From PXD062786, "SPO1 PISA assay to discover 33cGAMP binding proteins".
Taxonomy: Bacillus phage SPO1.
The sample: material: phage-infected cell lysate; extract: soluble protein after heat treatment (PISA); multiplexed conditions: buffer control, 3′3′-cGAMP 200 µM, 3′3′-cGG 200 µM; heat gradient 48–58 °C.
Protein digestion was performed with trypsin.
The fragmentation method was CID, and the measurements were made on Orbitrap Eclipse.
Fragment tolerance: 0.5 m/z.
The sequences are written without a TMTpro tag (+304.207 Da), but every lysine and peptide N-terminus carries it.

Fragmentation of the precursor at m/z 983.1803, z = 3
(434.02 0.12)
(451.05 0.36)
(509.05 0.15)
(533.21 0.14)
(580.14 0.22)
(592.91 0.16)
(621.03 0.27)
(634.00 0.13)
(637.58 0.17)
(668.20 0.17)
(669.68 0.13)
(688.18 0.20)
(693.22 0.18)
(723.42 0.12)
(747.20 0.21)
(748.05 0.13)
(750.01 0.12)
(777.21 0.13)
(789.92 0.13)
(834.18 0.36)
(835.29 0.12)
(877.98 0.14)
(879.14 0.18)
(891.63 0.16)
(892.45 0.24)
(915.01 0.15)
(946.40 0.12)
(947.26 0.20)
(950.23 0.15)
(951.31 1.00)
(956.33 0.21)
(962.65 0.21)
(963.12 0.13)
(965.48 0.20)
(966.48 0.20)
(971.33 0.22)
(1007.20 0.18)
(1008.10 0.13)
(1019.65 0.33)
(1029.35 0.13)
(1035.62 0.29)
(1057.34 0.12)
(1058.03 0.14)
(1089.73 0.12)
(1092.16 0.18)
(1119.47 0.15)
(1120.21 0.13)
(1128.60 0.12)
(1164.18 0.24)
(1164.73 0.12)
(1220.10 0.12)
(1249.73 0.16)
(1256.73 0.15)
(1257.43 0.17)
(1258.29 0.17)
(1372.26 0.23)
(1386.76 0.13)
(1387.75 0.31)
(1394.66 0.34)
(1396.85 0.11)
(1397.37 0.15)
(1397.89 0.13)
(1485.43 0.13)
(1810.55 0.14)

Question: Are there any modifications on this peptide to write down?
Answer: Nope.

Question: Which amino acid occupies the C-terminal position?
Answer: R, arginine.

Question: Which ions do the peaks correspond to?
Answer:
ion	m/z
b(1)	434.02
b(2)	533.21
y(5)	621.03
b(3)	634.00
b(12)-H2O++	723.42
b(4)	747.20
b(4) M+1	748.05
y(6)	750.01
b(5)	834.18
b(5) M+1	835.29
y(7)	877.98
y(15)++	879.14
y(17)++	965.48
b(16)++	971.33
y(8)	1007.20
y(8) M+1	1008.10
b(17)++	1035.62
y(19)++	1057.34
y(9)	1120.21
b(19)++	1164.18
y(10) or y(23)++	1257.43

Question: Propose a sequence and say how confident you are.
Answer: EVTLSPSATTTALNHLEQEGFIER [0.99]

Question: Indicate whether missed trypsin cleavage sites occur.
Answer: Zero.

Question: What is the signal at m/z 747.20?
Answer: At m/z 747.20: b(4), corresponding to the first 4 residues (EVTL), charge 1+.

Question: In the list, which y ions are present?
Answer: y5, y6, y7, y8, y9, y15, y17 and y19.

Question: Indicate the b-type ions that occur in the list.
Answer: b1, b2, b3, b4, b5, b16, b17 and b19.